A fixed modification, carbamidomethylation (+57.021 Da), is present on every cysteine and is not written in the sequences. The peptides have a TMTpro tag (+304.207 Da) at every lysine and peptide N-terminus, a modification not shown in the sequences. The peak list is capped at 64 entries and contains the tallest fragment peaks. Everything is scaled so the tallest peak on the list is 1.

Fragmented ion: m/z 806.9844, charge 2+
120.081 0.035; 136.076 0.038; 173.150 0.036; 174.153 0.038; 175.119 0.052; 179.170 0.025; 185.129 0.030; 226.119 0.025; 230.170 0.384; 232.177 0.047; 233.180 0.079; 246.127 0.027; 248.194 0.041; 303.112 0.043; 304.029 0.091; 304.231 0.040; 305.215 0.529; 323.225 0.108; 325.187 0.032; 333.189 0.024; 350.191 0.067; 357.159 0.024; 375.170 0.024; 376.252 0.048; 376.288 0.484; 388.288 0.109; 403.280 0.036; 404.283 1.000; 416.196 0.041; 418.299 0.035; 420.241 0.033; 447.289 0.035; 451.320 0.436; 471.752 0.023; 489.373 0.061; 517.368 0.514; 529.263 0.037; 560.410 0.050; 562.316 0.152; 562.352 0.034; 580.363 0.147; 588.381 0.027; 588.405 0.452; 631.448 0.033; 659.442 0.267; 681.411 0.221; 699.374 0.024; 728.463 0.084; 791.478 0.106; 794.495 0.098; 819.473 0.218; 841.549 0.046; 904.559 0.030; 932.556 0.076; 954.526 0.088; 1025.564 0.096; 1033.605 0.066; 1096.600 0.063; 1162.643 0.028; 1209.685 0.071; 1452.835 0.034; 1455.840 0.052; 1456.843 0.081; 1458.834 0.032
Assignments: 451.320 y(1) +K, 580.363 y(2) +E, 681.411 y(3) +T, 794.495 y(4) +L, 954.526 y(5) +C, 1025.564 y(6) +A, 1096.600 y(7) +A, 1209.685 y(8) +L, 404.283 b(1) +V, 517.368 b(2) +L, 588.405 b(3) +A, 659.442 b(4) +A, 819.473 b(5) +C, 932.556 b(6) +L, 1033.605 b(7) +T, 1162.643 b(8) +E, 562.352 y(2)-18, 376.288 a(1), 489.373 a(2), 560.410 a(3), 631.448 a(4), 791.478 a(5), 904.559 a(6), 185.129 internal-LA, 303.112 internal-AAC, 357.159 internal-CLT-18, 375.170 internal-CLT, 416.196 internal-LAAC, 305.215 tag ion
Putative peptide: VLAACLTEK (confident)
Elemental formula: C59[13C]14H127N13[15N]4O20S; Precursor mass error: +1.7 ppm; Matched intensity: 72%; Bonds covered: 8 of 8; Precursor neutral mass: 1611.954 Da

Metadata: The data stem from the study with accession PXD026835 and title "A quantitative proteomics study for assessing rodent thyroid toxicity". Sample source (organism): Rattus norvegicus. Male Wistar rats were fed the direct thyroid toxicant propylthiouracil or the indirect toxicant phenytoin at two doses for 2 or 4 weeks, or 4 weeks plus 2 weeks recovery, with vehicle-diet controls, to study thyroid toxicity by multi-omics. Liver and thyroid proteomes were measured in TMTpro 16-plex mixes, each combining treatment groups, controls and a pooled reference. The runs here are the two fractions of one liver TMT mix. Conditions of this sample: strain: Wistar (RjHan:WI), male; material: liver; fraction: 1. Digestion protease: trypsin. Instrument used: Q Exactive HF. Fragmentation used: HCD.